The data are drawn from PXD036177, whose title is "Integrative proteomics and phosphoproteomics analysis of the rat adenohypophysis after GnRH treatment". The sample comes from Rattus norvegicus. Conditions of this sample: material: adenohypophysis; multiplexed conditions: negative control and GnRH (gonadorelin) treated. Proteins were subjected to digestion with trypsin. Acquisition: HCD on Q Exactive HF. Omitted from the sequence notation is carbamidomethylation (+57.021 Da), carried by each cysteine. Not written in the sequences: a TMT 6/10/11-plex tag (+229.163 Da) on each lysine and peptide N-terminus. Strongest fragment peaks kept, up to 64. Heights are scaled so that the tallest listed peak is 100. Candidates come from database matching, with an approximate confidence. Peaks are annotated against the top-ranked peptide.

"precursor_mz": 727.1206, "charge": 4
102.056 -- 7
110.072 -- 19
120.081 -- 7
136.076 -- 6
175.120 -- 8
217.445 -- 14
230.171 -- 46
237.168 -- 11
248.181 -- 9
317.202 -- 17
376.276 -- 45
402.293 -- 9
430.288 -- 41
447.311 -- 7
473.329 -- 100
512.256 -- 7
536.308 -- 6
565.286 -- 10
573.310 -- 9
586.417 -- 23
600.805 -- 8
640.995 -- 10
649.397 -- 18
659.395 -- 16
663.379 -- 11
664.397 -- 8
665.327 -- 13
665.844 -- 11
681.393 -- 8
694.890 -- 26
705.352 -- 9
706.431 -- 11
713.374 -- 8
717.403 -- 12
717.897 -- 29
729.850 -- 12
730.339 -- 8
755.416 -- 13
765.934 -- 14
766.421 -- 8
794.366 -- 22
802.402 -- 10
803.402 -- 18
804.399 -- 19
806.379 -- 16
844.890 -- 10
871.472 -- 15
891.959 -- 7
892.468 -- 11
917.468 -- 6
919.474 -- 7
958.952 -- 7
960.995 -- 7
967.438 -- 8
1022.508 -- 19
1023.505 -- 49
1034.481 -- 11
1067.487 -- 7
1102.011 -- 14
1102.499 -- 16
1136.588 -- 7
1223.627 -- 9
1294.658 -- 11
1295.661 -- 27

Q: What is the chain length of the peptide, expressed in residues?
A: 23 residues in total.

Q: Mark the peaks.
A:
| m/z | ion |
|---|---|
| 376.276 | y1 +K |
| 473.329 | y2 +P |
| 237.168 | y2++ |
| 586.417 | y3 +L |
| 565.286 | b8++ |
| 600.805 | b9++ +A |
| 665.327 | b10++ +E |
| 729.850 | b11++ +E |
| 794.366 | b12++ +E |
| 844.890 | b13++ +T |
| 967.438 | b16++ +TGS |
| 1067.487 | b18++ +AE |
| 1102.011 | b19-H2O++ |
| 1102.499 | b19-NH3++ |
| 102.056 | imm E |
| 230.171 | whole tag |

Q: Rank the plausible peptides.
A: RADNCSPVAEEETTGSAESVLPK
Confidence in the match: firm

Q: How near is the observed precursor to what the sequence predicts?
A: Calculated m/z: 727.1208; error: -0.3 ppm.

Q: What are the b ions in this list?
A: b8, b9, b10, b11, b12, b13, b16 and b18.